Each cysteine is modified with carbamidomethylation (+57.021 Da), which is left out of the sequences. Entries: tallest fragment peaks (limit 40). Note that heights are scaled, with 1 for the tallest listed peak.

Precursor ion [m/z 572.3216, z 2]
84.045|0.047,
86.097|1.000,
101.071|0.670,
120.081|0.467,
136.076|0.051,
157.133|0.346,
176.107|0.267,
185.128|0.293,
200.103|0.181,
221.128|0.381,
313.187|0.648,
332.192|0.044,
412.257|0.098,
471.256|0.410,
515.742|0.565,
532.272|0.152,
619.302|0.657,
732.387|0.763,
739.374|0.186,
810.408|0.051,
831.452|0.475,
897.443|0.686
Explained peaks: 332.192 is y3, 532.272 is y5, 619.302 is y6, 732.387 is y7, 831.452 is y8, 185.128 is b2, 313.187 is b3, 412.257 is b4, 471.256 is y9-H2O++, 157.133 is a2, 200.103 is int AQ, 84.045 is imm E-H2O, 86.097 is imm L/I, 101.071 is imm Q
Best candidate: IAQVLSAEQGK
Chance of being right: 0.99
Elemental formula: C49H86N14O17
Share of listed intensity explained: 69%
Source protein: methylmalonate-semialdehyde dehydrogenase (CoA acylating) (mmsA-II, Q88E01)
Taxon: Pseudomonas putida
Precursor neutral mass: 1142.629 Da
Stretches of unproven order: I1-A2, A7-E8, Q9-K11

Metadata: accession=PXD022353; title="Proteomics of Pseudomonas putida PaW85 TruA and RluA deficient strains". The sample analysed here came from Pseudomonas putida KT2440. Recorded for this sample: strain: PaW85 (KT2440 isogenic); material: whole cells; genotype: wild type; medium: M9 glucose + casamino acids; time: mid-log phase. Protein cleavage by trypsin. What were the spectra measured on? LTQ Orbitrap XL.